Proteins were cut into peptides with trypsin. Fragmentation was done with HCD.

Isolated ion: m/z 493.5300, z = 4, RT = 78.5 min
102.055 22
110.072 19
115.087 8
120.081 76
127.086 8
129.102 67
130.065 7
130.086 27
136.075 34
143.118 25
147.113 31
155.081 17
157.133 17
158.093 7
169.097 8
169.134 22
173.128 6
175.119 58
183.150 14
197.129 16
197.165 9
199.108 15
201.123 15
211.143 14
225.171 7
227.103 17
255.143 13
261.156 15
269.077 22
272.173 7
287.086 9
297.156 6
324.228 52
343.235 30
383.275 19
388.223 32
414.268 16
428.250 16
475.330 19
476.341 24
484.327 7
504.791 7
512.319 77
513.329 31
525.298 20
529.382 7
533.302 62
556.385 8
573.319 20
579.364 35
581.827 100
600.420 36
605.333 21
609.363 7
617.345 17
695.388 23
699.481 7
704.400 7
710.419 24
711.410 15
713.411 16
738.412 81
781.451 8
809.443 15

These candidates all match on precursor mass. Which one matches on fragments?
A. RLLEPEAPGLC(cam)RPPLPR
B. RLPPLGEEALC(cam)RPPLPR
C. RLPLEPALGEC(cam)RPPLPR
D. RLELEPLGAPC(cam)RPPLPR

A

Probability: 99%
Identified fragments: 102.055 immonium E; 127.086 b2-NH3^2; 158.093 y1-NH3; 175.119 y1; 255.143 y2-NH3; 272.173 y2; 383.275 b3; 388.223 y10^3; 504.791 y8^2; 512.319 b4; 533.302 y9^2; 573.319 y10-NH3^2; 579.364 y5; 581.827 y10^2; 609.363 b5; 617.345 y11^2; 710.419 a6; 738.412 b6; 781.451 a7; 809.443 b7